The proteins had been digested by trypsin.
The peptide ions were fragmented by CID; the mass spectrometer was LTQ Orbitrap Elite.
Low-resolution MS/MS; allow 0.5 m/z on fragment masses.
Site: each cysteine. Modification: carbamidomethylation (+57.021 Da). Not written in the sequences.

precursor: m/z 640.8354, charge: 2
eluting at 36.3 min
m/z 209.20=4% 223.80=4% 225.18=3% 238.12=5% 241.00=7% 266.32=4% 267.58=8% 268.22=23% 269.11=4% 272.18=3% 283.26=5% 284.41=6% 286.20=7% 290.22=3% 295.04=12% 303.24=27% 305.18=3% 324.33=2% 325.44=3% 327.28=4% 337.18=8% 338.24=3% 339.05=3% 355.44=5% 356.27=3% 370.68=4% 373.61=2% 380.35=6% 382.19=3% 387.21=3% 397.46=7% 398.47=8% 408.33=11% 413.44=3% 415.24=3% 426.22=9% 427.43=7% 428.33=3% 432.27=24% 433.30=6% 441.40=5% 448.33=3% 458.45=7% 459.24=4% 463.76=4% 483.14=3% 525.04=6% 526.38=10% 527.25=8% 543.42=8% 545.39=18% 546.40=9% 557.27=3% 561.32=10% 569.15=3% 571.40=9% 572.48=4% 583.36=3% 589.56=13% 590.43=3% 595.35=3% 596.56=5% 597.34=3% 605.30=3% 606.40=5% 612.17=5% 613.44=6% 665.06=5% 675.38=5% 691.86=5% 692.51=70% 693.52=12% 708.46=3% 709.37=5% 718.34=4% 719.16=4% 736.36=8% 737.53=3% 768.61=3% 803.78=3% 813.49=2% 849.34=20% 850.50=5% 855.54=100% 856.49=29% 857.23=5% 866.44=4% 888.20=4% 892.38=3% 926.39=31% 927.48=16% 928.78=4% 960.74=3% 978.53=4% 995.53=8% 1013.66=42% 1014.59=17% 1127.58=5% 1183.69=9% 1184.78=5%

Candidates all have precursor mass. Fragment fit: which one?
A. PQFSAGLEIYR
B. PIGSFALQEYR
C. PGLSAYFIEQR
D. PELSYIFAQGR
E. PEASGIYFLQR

Candidate C, PGLSAYFIEQR. Matched b and y ions by option: 4 for A, 9 for B, 17 for C, 5 for D and 5 for E.

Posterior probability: 99%
Annotation: 268.22 b3+; 286.20 y2-NH3+; 303.24 y2+; 327.28 a4+; 337.18 b4-H2O+; 408.33 b5-H2O+; 415.24 y3-NH3+; 426.22 b5+; 432.27 y3+; 433.30 y3+ isotope; 545.39 y4+; 561.32 a6+; 571.40 b6-H2O+; 572.48 b6-H2O+ isotope; 589.56 b6+; 590.43 b6+ isotope; 675.38 y5-NH3+; 692.51 y5+; 693.52 y5+ isotope; 718.34 b7-H2O+; 736.36 b7+; 737.53 b7+ isotope; 849.34 b8+; 850.50 b8+ isotope; 855.54 y6+; 856.49 y6+ isotope; 926.39 y7+; 927.48 y7+ isotope; 978.53 b9+; 995.53 y8-H2O+; 1013.66 y8+; 1014.59 y8+ isotope; 1183.69 y10+; 1184.78 y10+ isotope